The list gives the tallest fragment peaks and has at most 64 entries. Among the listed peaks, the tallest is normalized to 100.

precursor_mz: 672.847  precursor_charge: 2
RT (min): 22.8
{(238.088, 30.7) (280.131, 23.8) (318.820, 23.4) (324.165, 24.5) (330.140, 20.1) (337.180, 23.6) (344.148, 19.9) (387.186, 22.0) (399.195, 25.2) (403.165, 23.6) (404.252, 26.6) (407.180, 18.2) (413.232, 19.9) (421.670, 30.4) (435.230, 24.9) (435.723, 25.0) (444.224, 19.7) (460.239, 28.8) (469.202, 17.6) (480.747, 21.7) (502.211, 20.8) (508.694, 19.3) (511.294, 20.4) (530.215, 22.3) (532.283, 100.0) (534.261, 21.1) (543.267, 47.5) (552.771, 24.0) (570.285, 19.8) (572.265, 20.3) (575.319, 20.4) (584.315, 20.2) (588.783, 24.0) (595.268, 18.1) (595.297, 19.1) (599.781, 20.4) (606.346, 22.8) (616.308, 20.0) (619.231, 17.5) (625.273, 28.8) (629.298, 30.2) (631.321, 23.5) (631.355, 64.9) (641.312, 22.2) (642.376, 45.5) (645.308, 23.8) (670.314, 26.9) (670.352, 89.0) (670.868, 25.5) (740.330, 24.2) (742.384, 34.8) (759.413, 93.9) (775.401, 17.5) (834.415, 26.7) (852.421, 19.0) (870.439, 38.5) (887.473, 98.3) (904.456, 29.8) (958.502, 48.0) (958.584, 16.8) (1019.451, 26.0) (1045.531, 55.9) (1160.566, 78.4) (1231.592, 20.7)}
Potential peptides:
#1 IAN(+0.98)SAQQVANTAR	near certain, 99%
Mods: deamidation on N3
Monoisotopic mass: 1343.6793 Da
Matched intensity: 39%
Bonds covered: 8 of 12
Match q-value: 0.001
Marked peaks: y5 at 532.283, y6 at 631.355, y7 at 759.413, y8 at 887.473, y9 at 958.502, y10 at 1045.531, y11 at 1160.566, y12 at 1231.592, y12++ at 616.308, b4 at 387.186, y4-NH3 at 444.224, y7-NH3 at 742.384, y8-NH3 at 870.439, y8-H2O++ at 435.230, y8-NH3++ at 435.723, y11-NH3++ at 572.265

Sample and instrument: Biological source: Arabidopsis thaliana. Sample details: extract: IgG bead affinity purification, in-gel tryptic digest. Protease used: trypsin. Acquisition instrument: maXis.